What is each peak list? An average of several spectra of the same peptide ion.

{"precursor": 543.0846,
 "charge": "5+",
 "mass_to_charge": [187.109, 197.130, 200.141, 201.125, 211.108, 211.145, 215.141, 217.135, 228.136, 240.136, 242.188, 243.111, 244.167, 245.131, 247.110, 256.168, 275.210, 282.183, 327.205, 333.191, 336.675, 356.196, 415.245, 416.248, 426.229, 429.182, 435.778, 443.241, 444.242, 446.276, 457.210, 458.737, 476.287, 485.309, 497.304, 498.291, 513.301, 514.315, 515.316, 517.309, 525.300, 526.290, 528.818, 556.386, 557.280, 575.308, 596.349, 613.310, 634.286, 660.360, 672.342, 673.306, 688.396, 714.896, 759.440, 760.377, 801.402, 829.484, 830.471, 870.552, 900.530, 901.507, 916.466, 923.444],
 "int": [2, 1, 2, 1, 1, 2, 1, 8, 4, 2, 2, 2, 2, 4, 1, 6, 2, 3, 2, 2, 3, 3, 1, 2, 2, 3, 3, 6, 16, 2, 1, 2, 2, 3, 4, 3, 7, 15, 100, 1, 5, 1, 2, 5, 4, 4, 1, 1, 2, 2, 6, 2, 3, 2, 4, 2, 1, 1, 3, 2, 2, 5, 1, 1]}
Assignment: LNQYDVFVRNENYWGEKPAIKK (prob. 90%)
Formula: C125H187N33O35; Calculated mass: 2710.3867 Da; Bond coverage: 8 of 21; Protein match: Nickel-binding periplasmic protein (nikA, P33590); Position in protein: 194-215; Organism: Escherichia coli; Order not shown by the fragments: L1-N2, Y4-D5, F7-Y13, G15-K17, P18-I20
Peak identities:
275.210 → y2 +KK
556.386 → y5 +PAI
870.552 → y8 +GEK
435.778 → y8²⁺
528.818 → y9²⁺ +W
660.360 → y16³⁺
228.136 → b2 +LN
356.196 → b3 +Q
634.286 → b5 +YD
211.108 → b2-NH3
200.141 → a2

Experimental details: Source organism: Escherichia coli. Fragmentation was done with HCD.